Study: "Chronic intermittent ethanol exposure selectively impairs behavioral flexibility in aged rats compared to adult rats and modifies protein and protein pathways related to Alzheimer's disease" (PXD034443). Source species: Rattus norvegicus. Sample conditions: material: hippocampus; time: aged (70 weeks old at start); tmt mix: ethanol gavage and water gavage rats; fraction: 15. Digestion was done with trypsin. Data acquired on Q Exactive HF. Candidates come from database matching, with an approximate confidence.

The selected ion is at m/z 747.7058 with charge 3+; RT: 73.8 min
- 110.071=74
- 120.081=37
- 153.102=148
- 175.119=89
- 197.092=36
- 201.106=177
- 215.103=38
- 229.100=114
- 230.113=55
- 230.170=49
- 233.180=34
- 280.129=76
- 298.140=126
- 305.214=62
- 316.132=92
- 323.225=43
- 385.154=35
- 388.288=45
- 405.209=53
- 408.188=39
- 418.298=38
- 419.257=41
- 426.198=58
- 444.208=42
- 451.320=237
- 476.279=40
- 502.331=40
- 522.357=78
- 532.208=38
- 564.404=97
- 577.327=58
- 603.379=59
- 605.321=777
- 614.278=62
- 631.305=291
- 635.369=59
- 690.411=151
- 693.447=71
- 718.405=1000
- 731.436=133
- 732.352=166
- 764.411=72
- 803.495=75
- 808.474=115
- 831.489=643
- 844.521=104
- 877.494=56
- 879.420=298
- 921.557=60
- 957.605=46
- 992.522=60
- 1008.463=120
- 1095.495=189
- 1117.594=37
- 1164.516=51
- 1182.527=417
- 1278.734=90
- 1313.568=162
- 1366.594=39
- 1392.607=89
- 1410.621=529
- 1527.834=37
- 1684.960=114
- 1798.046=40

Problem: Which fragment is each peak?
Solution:
y1: 175.119
y3: 405.209
y5: 631.305
y6: 732.352
y7: 879.420
y8: 1008.463
y9: 1095.495
y10: 1182.527
y11: 1313.568
y12: 1410.621
b1: 419.257
b2: 476.279
b3: 605.321
b4: 718.405
b5: 831.489
y5-NH3: 614.278
y10-H2O: 1164.516
y12-H2O: 1392.607
a3: 577.327
a4: 690.411
a5: 803.495
int(PM-CO): 201.106
int(PM): 229.100
int(PMS): 316.132
int(PMSSE): 532.208
Imm-F: 120.081
whole tag: 305.214

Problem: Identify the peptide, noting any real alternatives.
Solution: [+304.2071]-NGEIIPMSSEFTPETER
Confidence: 99%

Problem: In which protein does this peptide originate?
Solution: Protein phosphatase 1H (Ppm1h, Q5M821), residues 295 to 311.